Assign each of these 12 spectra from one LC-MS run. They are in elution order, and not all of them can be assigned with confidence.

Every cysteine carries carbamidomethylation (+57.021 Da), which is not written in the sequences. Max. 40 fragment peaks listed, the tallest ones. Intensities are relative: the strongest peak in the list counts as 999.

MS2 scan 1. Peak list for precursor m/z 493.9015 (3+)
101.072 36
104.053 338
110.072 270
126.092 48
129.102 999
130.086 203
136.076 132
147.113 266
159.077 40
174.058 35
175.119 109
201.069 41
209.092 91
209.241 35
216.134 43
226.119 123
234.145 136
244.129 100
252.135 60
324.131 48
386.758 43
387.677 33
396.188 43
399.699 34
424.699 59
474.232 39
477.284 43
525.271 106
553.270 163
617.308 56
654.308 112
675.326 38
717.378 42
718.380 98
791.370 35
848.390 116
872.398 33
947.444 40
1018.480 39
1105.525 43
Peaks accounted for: 101.07 = imm Q, 104.05 = imm M, 110.07 = imm H, 129.10 = y(1)-H2O, 130.09 = y(1)-NH3, 136.08 = imm Y, 147.11 = y(1), 159.08 = int SA, 216.13 = y(2)-H2O, 234.15 = y(2), 244.13 = int DK, 324.13 = int GHE, 387.68 = y(6)-NH3²⁺, 396.19 = y(6)²⁺, 424.70 = y(7)²⁺, 474.23 = y(8)²⁺, 525.27 = y(4), 553.27 = y(10)²⁺, 617.31 = y(11)²⁺, 654.31 = y(5), 791.37 = y(6), 848.39 = y(7), 1105.53 = y(10)
First choice: MDKSAVGHEYQSK
Est. probability: 99%
Molecular formula: C62H98N18O22S; Theoretical neutral mass: 1478.6824 Da; Matched intensity: 78%; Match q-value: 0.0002; Source protein: Src substrate cortactin (CTTN, Q14247); Protein positions: 95-107

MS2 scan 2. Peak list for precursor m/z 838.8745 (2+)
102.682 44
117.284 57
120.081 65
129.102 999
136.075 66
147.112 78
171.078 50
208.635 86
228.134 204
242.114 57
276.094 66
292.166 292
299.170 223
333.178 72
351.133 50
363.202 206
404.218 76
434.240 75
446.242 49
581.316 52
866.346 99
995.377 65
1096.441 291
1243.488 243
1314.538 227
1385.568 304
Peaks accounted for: 136.08 = imm Y, 292.17 = b(2), 363.20 = b(3), 434.24 = b(4), 1243.49 = y(10), 1314.54 = y(11), 1385.57 = y(12)
First choice: KYAAM(ox)VTCM(ox)DEAVR
Est. probability: 60%

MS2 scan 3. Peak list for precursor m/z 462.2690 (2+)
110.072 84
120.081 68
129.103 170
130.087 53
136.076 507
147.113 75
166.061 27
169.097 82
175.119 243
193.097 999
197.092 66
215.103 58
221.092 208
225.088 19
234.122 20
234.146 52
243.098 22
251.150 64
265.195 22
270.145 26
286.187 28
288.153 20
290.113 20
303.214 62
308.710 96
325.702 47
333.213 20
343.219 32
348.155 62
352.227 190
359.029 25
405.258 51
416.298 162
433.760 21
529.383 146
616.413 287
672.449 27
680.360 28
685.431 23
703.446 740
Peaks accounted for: 136.08 = imm Y, 175.12 = y(1), 193.10 = a(2), 221.09 = b(2), 265.20 = y(4)²⁺, 270.15 = int SSL-H2O, 286.19 = y(2)-NH3, 288.15 = int SSL, 290.11 = b(3)-H2O, 303.21 = y(2), 308.71 = y(5)²⁺, 343.22 = y(6)-H2O²⁺, 352.23 = y(6)²⁺, 416.30 = y(3), 433.76 = y(7)²⁺, 529.38 = y(4), 616.41 = y(5), 685.43 = y(6)-H2O, 703.45 = y(6)
First choice: GYSSLLKR
Est. probability: 99%
Molecular formula: C41H70N12O12; Theoretical neutral mass: 922.5236 Da; Matched intensity: 77%; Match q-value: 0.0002; Source protein: Probable ATP-dependent RNA helicase DDX5 (DDX5, P17844); Protein positions: 517-524

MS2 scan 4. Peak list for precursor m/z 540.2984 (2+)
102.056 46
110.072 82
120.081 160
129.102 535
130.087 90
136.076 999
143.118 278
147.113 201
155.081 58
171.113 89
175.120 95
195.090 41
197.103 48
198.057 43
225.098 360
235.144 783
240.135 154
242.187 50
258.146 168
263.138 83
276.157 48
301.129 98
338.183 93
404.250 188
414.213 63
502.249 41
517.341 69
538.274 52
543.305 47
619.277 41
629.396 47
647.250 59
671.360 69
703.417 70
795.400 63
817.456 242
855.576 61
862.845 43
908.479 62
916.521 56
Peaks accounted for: 102.06 = imm E, 129.10 = y(1)-H2O, 130.09 = y(1)-NH3, 136.08 = imm Y, 147.11 = y(1), 235.14 = a(2), 242.19 = int IK, 258.15 = y(2)-H2O, 263.14 = b(2), 276.16 = y(2), 301.13 = int NW, 404.25 = y(3), 414.21 = int NWI, 517.34 = y(4), 703.42 = y(5), 817.46 = y(6), 916.52 = y(7)
First choice: YVNWIKEK
Est. probability: 99%
Molecular formula: C52H78N12O13; Theoretical neutral mass: 1078.5811 Da; Matched intensity: 64%; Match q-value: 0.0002; Source protein: Coagulation factor IX (F9, P00740); Protein positions: 450-457

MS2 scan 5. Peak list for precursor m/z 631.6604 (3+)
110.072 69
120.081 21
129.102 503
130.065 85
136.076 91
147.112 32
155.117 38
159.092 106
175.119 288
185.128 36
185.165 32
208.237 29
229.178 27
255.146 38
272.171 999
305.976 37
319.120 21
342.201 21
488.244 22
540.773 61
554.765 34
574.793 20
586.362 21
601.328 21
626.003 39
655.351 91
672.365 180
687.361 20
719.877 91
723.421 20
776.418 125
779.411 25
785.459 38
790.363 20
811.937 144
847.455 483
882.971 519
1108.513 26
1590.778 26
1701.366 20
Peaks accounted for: 136.08 = imm Y, 159.09 = imm W, 175.12 = y(1), 185.13 = int LA, 255.15 = y(2)-NH3, 272.17 = y(2), 488.24 = y(4), 554.77 = b(8)²⁺, 601.33 = y(5), 672.37 = y(6), 1108.51 = b(8)
First choice: LKKYDNCWLALTDPR
Est. probability: 90%
Molecular formula: C85H133N23O24S; Theoretical neutral mass: 1891.9615 Da; Matched intensity: 41%; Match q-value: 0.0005; Source protein: Phosphoenolpyruvate carboxykinase, cytosolic [GTP] (PCK1, P35558); Protein positions: 69-83

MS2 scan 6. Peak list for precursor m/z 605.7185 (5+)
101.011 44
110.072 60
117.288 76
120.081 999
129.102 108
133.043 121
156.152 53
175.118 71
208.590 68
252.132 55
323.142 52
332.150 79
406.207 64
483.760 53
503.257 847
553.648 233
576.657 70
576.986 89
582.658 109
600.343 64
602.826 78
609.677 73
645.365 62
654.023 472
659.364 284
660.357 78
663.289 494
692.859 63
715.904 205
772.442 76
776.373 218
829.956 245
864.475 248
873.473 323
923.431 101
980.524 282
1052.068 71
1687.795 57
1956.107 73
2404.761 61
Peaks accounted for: 110.07 = imm H, 120.08 = imm F, 133.04 = imm C(cam), 175.12 = y(1), 252.13 = y(5)²⁺, 323.14 = y(6)-H2O²⁺, 332.15 = y(6)²⁺, 406.21 = y(4), 503.26 = y(5), 553.65 = b(15)³⁺, 582.66 = b(16)³⁺, 602.83 = b(11)²⁺, 654.02 = b(18)³⁺, 659.36 = b(12)²⁺, 663.29 = y(6), 715.90 = b(13)²⁺, 772.44 = b(14)²⁺, 776.37 = y(7), 829.96 = b(15)²⁺, 864.48 = b(16)-H2O²⁺, 873.47 = b(16)²⁺, 923.43 = y(8), 980.52 = b(18)²⁺
First choice: RLEKEVGTPHGIILDSVDAAFICPGSSR
Est. probability: 90%
Molecular formula: C131H214N38O42S; Theoretical neutral mass: 3023.5499 Da; Matched intensity: 83%; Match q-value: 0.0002; Source protein: Hemopexin (HPX, P02790); Protein positions: 344-371

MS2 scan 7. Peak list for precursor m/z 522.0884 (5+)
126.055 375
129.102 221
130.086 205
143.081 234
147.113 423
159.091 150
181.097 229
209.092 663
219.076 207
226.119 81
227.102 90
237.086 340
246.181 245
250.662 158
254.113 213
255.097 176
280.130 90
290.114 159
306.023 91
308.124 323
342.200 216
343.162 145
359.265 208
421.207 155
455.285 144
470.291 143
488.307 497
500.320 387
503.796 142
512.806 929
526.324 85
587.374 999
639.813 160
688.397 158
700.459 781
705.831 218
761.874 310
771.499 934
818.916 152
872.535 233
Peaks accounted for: 129.10 = y(1)-H2O, 130.09 = y(1)-NH3, 147.11 = y(1), 159.09 = imm W, 250.66 = y(5)²⁺, 500.32 = y(5), 639.81 = b(11)²⁺, 688.40 = y(7), 761.87 = b(13)²⁺
First choice: LARDEGWLAEHMLILGITSPAGKK
Est. probability: 60%

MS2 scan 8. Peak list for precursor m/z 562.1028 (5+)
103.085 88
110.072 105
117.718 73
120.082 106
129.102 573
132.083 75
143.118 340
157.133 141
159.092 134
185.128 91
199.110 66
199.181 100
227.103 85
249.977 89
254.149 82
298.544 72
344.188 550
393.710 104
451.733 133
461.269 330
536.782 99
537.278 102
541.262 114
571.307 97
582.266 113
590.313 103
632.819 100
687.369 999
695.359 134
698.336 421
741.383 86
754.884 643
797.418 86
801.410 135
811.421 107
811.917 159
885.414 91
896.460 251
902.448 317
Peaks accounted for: 110.07 = imm H, 129.10 = y(1)-H2O, 157.13 = a(2), 159.09 = imm W, 185.13 = b(2), 227.10 = int PE, 344.19 = y(6)²⁺, 451.73 = y(8)²⁺, 461.27 = y(4), 536.78 = y(10)²⁺, 537.28 = y(10)²⁺ isotope, 541.26 = int PEGEK, 571.31 = b(5), 590.31 = y(5), 632.82 = b(11)²⁺, 687.37 = y(6), 698.34 = b(12)²⁺, 754.88 = b(13)²⁺, 801.41 = y(7), 811.42 = b(14)²⁺, 811.92 = b(14)²⁺ isotope, 885.41 = y(8)-NH3, 896.46 = b(16)²⁺, 902.45 = y(8)
First choice: LAKEEGWLAEHMLILGITNPEGEKK
Est. probability: 99%
Molecular formula: C126H204N32O38S; Theoretical neutral mass: 2805.4735 Da; Matched intensity: 78%; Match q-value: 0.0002; Source protein: Phosphoenolpyruvate carboxykinase, cytosolic [GTP] (PCK1, P35558); Protein positions: 254-278

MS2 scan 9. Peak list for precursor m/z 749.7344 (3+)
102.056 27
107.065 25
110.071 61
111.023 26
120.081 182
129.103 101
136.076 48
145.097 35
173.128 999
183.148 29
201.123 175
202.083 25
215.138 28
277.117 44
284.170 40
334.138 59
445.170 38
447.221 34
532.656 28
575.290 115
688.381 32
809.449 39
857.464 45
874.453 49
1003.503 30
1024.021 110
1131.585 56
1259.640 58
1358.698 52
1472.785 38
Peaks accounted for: 102.06 = imm E, 110.07 = imm H, 120.08 = imm F, 129.10 = y(1)-H2O, 173.13 = a(2), 201.12 = b(2), 277.12 = int FE, 284.17 = y(2), 334.14 = int EGF, 447.22 = int IEGF, 575.29 = y(5), 688.38 = y(6), 857.46 = y(14)²⁺, 874.45 = y(7), 1003.50 = y(8), 1024.02 = y(17)²⁺, 1131.59 = y(9), 1259.64 = y(10), 1358.70 = y(11)
First choice: SIEGFEILVQKEWISFGHK
Est. probability: 99%
Molecular formula: C106H159N25O29; Theoretical neutral mass: 2246.1736 Da; Matched intensity: 86%; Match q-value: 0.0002; Source protein: Myotubularin (MTM1, Q13496); Protein positions: 399-417

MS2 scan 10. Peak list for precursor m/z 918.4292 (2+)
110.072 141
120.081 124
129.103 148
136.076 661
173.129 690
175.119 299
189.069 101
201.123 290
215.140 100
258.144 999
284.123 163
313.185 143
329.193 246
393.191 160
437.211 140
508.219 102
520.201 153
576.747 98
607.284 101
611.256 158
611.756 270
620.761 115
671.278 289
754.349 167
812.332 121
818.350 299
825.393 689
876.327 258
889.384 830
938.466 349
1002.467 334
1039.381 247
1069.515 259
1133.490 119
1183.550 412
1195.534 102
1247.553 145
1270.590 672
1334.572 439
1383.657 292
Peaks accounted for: 120.08 = imm F, 136.08 = imm Y, 173.13 = a(2), 175.12 = y(1), 189.07 = int GM, 201.12 = b(2), 258.14 = b(3), 329.19 = y(3)-CH4SO, 393.19 = y(3), 508.22 = y(4), 607.28 = y(5)-CH4SO, 671.28 = y(5), 754.35 = y(6)-CH4SO, 818.35 = y(6), 825.39 = y(7)-CH4SO, 889.38 = y(7), 938.47 = y(8)-CH4SO, 1002.47 = y(8), 1069.52 = y(9)-CH4SO, 1133.49 = y(9), 1183.55 = y(10)-CH4SO, 1247.55 = y(10), 1270.59 = y(11)-CH4SO, 1334.57 = y(11)
First choice: TVGMLSNMIAFYDM(ox)AR
Est. probability: 99%
Molecular formula: C79H126N20O24S3; Theoretical neutral mass: 1834.8416 Da; Matched intensity: 77%; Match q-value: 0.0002; Source protein: V-type proton ATPase catalytic subunit A (ATP6V1A, P38606); Protein positions: 537-552

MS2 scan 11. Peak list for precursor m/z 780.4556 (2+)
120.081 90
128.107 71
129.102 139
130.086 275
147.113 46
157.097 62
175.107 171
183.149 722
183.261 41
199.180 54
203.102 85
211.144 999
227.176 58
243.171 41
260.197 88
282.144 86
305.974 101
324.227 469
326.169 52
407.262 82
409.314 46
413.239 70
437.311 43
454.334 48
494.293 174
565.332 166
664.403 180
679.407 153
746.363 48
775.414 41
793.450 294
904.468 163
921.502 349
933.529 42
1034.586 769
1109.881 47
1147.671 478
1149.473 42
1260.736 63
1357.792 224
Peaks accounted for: 120.08 = imm F, 129.10 = y(1)-H2O, 130.09 = y(1)-NH3, 147.11 = y(1), 175.11 = a(2), 183.15 = int PL-CO, 199.18 = int LI-CO, 203.10 = b(2), 211.14 = int PL, 227.18 = int LI, 243.17 = y(2)-NH3, 260.20 = y(2), 282.14 = b(3)-H2O, 324.23 = int PLI, 407.26 = y(3), 413.24 = b(4), 437.31 = int PLIL, 494.29 = y(4), 565.33 = y(5), 664.40 = y(6), 679.41 = y(12)²⁺, 793.45 = y(7), 904.47 = y(8)-NH3, 921.50 = y(8), 1034.59 = y(9), 1147.67 = y(10), 1260.74 = y(11), 1357.79 = y(12)
First choice: TTPLILQEVASFLK
Est. probability: 99%
Molecular formula: C73H122N16O21; Theoretical neutral mass: 1558.8970 Da; Matched intensity: 91%; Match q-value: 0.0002; Source protein: Arylsulfatase L (ARSL, P51690); Protein positions: 271-284

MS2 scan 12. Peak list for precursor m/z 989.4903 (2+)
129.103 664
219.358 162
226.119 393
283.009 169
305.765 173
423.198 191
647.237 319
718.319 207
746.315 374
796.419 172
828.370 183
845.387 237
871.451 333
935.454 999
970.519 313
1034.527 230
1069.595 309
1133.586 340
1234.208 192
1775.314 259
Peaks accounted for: 129.10 = y(1)-H2O, 647.24 = b(5), 718.32 = a(6), 746.32 = b(6), 828.37 = b(7)-NH3, 845.39 = b(7), 935.45 = y(11), 970.52 = y(12)-CH4SO, 1034.53 = y(12), 1069.60 = y(13)-CH4SO, 1133.59 = y(13)
First choice: (ac)-SNKCDVVVVGGGISGM(ox)AAAK
Est. probability: 90%
Molecular formula: C81H140N24O29S2; Theoretical neutral mass: 1976.9659 Da; Matched intensity: 67%; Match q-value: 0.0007; Source protein: Amine oxidase [flavin-containing] B (MAOB, P27338); Protein positions: 2-21

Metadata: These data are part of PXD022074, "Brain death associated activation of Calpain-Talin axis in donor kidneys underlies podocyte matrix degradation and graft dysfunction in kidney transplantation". Species: Homo sapiens. The sample: run type: fraction series; material: kidney cortex biopsy, pooled; fraction: gel slice 11. The digestion used trypsin. Acquisition was done on Q Exactive HF.